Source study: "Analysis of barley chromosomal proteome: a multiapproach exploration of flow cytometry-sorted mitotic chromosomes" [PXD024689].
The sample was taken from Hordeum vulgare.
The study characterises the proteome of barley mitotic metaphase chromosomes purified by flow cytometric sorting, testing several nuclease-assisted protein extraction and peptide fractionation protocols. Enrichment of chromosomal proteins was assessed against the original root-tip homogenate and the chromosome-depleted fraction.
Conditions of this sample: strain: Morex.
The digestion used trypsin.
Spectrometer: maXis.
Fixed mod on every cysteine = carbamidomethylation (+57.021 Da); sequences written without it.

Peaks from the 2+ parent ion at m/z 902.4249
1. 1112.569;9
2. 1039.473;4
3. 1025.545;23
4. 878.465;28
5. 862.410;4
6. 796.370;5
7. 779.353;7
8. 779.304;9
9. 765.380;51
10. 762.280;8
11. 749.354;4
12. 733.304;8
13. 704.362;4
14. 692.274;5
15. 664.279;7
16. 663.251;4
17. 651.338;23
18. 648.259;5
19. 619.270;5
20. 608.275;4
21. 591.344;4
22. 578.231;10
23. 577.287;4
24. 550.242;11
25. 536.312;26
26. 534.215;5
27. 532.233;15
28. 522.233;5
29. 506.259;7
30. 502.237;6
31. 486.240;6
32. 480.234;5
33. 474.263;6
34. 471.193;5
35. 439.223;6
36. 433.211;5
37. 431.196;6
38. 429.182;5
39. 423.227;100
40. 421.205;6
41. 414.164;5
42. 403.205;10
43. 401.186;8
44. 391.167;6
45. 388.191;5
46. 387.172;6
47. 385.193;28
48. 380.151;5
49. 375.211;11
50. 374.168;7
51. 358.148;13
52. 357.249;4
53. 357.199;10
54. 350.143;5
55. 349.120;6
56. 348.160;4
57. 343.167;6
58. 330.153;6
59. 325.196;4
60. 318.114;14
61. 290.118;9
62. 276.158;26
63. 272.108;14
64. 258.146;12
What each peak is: 276.16 -> y(2), 423.23 -> y(3), 536.31 -> y(4), 651.34 -> y(5), 765.38 -> y(6), 878.47 -> y(7), 1025.55 -> y(8), 1112.57 -> y(9), 318.11 -> b(3), 431.20 -> b(4), 578.23 -> b(5), 692.27 -> b(6), 779.30 -> b(7), 1039.47 -> b(9), 258.15 -> y(2)-H2O, 762.28 -> b(7)-NH3, 290.12 -> a(3), 403.21 -> a(4), 550.24 -> a(5), 664.28 -> a(6), 348.16 -> int SIM(+15.99), 349.12 -> int M(+15.99)NS
Candidate: (+27.99)-AMSIM(+15.99)NSFINDIFEK
Reliability: 0.65
Lower-ranked matches: other, 0.35
Neutral mass: 1802.835 Da